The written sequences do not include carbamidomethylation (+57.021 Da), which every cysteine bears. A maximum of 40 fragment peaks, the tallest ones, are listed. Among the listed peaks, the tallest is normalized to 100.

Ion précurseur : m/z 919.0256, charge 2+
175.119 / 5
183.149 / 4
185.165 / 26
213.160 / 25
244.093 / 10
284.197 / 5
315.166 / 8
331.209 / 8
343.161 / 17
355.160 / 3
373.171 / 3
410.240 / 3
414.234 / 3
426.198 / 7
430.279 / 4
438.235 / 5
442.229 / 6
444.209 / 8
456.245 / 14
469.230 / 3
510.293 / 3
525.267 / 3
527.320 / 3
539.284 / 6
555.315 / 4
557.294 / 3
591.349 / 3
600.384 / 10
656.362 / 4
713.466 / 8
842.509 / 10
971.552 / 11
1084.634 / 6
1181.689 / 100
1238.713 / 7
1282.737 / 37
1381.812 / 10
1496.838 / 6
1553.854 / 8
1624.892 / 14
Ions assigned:
- y1, 175.119
- a2, 185.165
- b2, 213.160
- AGD internal, 244.093
- b3, 284.197
- y3, 331.209
- VAGD internal, 343.161
- GDVT internal, 373.171
- y4, 430.279
- b5-H2O, 438.235
- b5, 456.245
- PIEE internal, 469.230
- a6, 527.320
- b6, 555.315
- y11 2+, 591.349
- y6, 600.384
- b7, 656.362
- y7, 713.466
- y8, 842.509
- y9, 971.552
- y10, 1084.634
- y11, 1181.689
- y12, 1282.737
- y13, 1381.812
- y14, 1496.838
- y15, 1553.854
- y16, 1624.892
First choice: IVAGDVTPIEEIGLVGVR
How sure: almost certain
Modifications: none
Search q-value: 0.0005
Residues the ladder does not order: I1-V2, G13-L14, G16-V17

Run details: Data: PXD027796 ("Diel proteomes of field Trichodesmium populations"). Conditions of this sample: organism: Trichodesmium; material: colonies of mixed morphology; setting: open ocean surface, subtropical Atlantic; extract: SDS protein extract, tryptic digest. Protease: trypsin. What were the spectra measured on? Q Exactive HF.